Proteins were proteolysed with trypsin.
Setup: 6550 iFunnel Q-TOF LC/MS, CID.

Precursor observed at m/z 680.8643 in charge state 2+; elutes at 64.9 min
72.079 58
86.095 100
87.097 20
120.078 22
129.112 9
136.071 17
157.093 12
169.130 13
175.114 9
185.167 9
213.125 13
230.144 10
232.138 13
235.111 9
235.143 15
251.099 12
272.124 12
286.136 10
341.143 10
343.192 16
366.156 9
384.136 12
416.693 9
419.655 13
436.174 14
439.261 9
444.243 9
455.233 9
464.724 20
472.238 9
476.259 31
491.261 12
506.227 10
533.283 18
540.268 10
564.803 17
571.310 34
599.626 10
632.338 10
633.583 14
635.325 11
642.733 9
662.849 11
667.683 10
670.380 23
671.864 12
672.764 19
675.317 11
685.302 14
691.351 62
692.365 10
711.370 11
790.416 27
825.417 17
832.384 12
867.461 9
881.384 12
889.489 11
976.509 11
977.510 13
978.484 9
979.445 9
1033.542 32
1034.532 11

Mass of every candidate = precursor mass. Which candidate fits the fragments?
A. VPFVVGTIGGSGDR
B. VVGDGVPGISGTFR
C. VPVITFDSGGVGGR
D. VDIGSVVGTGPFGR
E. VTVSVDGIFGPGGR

D, i.e. VDIGSVVGTGPFGR.

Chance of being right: 0.99
Peak annotations:
ion	m/z
imm. V	72.08
imm. L/I	86.10
imm. L/I M+1	87.10
imm. R	129.11
y2+	232.14
a5+	444.24
b5+	472.24
y4+	476.26
y5+	533.28
y12-H2O++	564.80
b6+	571.31
b7+	670.38
precursor-H2O++	671.86
y7+	691.35
y8+	790.42
b10-H2O+	867.46
y9+	889.49
y10+	976.51
y10+ M+1	977.51
y11+	1033.54